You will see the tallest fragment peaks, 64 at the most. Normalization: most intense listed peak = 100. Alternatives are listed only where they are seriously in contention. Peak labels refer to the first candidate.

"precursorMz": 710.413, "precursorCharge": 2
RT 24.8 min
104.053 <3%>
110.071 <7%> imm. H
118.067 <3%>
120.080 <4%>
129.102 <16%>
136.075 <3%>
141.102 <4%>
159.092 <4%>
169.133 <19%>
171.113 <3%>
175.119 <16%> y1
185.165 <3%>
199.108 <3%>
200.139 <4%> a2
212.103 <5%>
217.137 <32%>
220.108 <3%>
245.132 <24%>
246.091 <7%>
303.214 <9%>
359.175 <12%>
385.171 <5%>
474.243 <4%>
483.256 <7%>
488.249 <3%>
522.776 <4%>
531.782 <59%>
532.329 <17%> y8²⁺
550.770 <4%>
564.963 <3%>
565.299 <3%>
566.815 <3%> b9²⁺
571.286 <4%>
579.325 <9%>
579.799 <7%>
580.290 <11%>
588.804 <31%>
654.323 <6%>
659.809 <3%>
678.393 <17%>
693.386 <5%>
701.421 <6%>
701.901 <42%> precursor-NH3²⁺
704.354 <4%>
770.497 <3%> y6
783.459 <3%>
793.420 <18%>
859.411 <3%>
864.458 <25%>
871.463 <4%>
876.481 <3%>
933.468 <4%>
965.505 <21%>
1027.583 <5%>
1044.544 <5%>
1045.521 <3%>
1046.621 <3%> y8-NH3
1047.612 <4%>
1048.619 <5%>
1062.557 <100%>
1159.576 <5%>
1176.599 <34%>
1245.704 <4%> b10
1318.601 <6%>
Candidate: NLEHRLLQQLR
Posterior probability: 90%
Other contenders: -
PTMs: none
Elemental formula: C61H106N22O17
Calculated monoisotopic mass: 1418.8106 Da
Explained intensity: 14%
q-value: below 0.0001
Protein: Glycosyl transferase family 8 (Amuc_0939, B2UQN6)
Location: 199-209
Organism: Akkermansia muciniphila
Measured neutral mass: 1418.811 Da
Probably co-isolated: LMNPTADVFEKR, charge 2, m/z 710.87; its peaks: b2 245.132, y2 303.214, b3 359.175, y4 579.325, y5 678.393, y6 793.420, y7 864.458, y8 965.505, y9 1062.557, y10 1176.599

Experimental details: Biological source: Akkermansia muciniphila ATCC BAA-835. Sample details: strain: MucT (ATCC BAA-835); material: cells; medium: basal medium; treatment: vehicle control; time: 21 h. Enzyme: trypsin. The measurements used Orbitrap Exploris 480 as the mass spectrometer and HCD for fragmentation.